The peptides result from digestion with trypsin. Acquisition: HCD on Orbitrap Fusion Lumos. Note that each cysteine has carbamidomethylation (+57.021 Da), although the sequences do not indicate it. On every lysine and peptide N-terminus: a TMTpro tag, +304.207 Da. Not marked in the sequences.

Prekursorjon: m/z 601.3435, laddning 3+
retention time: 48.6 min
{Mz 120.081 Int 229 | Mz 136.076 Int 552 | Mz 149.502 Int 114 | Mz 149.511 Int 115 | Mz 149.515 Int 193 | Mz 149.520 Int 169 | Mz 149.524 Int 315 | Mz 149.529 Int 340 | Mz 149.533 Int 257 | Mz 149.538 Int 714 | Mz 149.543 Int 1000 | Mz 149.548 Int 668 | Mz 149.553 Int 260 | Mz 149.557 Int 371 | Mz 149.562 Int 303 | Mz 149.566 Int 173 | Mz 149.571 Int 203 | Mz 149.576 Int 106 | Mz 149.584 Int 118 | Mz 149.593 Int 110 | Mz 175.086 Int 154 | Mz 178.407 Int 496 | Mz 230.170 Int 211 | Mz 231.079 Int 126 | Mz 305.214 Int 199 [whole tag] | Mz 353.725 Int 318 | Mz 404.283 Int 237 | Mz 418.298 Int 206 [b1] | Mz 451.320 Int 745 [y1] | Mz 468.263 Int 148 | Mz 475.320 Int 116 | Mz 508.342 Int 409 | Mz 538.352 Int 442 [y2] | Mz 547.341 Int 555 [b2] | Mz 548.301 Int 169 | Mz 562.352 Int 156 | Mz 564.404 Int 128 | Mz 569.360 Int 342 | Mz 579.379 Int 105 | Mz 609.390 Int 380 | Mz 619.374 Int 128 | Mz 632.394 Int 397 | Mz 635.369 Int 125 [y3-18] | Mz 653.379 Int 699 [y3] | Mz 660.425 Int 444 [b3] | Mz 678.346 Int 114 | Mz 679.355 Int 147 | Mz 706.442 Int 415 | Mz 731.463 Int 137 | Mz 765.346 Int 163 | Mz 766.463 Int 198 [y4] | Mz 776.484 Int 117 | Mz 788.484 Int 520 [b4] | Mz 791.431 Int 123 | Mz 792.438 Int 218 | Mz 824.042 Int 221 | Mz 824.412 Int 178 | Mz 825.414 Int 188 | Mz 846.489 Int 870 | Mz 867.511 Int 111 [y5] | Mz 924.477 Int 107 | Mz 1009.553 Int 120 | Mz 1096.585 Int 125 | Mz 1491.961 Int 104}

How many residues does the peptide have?
10 residues.

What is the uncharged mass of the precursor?
Multiplying (m/z − 1.00728) by 3 gives a neutral mass of 1801.009 Da.

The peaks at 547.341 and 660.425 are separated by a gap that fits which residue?
The observed gap, 113.084, agrees with the residue mass of leucine or isoleucine (L/I), 113.084.

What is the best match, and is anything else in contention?
IELQM[Oxidation]TLDSK
Certainty: 0.99

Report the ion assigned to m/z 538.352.
Identity of m/z 538.352: y2 - the last 2 residues (SK), charge 1+.

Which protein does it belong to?
Rho-associated protein kinase 2 (ROCK2, O75116), residues 1103 to 1112.

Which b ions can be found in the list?
b1, b2, b3 and b4.

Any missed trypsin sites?
Count: 0.